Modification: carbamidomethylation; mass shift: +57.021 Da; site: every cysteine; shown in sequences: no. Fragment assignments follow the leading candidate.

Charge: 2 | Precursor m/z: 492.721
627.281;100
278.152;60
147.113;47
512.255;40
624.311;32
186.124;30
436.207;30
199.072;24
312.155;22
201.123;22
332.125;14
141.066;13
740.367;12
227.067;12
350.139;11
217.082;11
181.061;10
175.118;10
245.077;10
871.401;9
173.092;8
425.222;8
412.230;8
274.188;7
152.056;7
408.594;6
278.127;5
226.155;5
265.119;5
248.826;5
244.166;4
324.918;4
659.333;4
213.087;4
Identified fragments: y1 at 147.113 | y2 at 278.152 | y3 at 425.222 | y4 at 512.255 | y5 at 627.281 | y6 at 740.367 | b2 at 245.077 | b2-H2O at 227.067 | a2 at 217.082
Best hit: EDIDSFMK
Posterior probability: 99%
Modified residues: none | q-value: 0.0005 | Neutral mass: 983.427 Da

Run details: The sample derives from Caenorhabditis elegans. Protein cleavage by trypsin. For these measurements the instrument was Q Exactive. Processing: isotope clusters collapsed and converted to charge 1; other peaks left as measured.